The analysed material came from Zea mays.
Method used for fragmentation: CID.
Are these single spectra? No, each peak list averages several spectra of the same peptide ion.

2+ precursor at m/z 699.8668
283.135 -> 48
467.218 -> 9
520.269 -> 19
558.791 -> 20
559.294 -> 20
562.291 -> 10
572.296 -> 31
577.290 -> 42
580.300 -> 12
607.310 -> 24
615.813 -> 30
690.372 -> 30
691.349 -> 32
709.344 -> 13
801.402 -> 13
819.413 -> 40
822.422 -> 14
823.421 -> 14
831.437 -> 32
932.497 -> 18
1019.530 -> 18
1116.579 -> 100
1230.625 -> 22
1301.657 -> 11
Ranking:
- PANPSIELGPEFK	high, 99%
Formula: C64H99N15O20
Monoisotopic mass: 1397.7191 Da
Bonds covered: 9 of 12
Order not fixed by the main ion series: P10-K13
Labelled peaks: 283.135 (b3), 467.218 (b5), 520.269 (y4), 558.791 (y10^2), 559.294 (y10^2 M+1), 562.291 (b6-H2O), 577.290 (y5), 580.300 (b6), 615.813 (y11^2), 690.372 (y6), 691.349 (parent-NH3^2), 709.344 (b7), 801.402 (y7-H2O), 819.413 (y7), 822.422 (b8), 823.421 (b8 M+1), 932.497 (y8), 1019.530 (y9), 1116.579 (y10), 1230.625 (y11), 1301.657 (y12)